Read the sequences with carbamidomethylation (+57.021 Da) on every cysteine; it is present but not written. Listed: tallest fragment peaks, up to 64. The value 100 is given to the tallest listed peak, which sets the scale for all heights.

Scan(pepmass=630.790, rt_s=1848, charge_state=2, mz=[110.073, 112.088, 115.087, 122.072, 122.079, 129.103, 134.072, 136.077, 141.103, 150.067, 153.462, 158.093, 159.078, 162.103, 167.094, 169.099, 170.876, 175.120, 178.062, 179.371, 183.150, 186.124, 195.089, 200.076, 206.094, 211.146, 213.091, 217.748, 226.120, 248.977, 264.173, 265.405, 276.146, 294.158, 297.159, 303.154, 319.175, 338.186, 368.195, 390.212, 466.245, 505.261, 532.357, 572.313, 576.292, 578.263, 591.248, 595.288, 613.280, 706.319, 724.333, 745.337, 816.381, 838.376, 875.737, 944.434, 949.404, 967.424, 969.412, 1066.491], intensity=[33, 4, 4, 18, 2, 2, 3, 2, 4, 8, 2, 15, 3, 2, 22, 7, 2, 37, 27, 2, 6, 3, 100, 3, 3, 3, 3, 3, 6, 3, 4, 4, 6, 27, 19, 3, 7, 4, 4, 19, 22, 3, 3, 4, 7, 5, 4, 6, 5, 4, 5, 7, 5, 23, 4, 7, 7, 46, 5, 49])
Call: GHVENEEQYR [99%]
Calculated monoisotopic mass: 1259.5531 Da
Cleavages seen: 8 of 9
Taxon: Homo sapiens
Neutral mass: 1259.565 Da
Residues the ladder does not order: G1-H2
Matched peaks:
mz,ion
110.07,imm(H)
112.09,imm(R-NH3)
136.08,imm(Y)
158.09,y1-NH3
167.09,a2
175.12,y1
195.09,b2
276.15,b3-H2O
294.16,b3
338.19,y2
466.25,y3
578.26,y4-NH3
595.29,y4
706.32,y5-H2O
724.33,y5
838.38,y6
949.40,y7-H2O
967.42,y7
1066.49,y8

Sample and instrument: The sample comes from Homo sapiens. Which fragmentation method? HCD.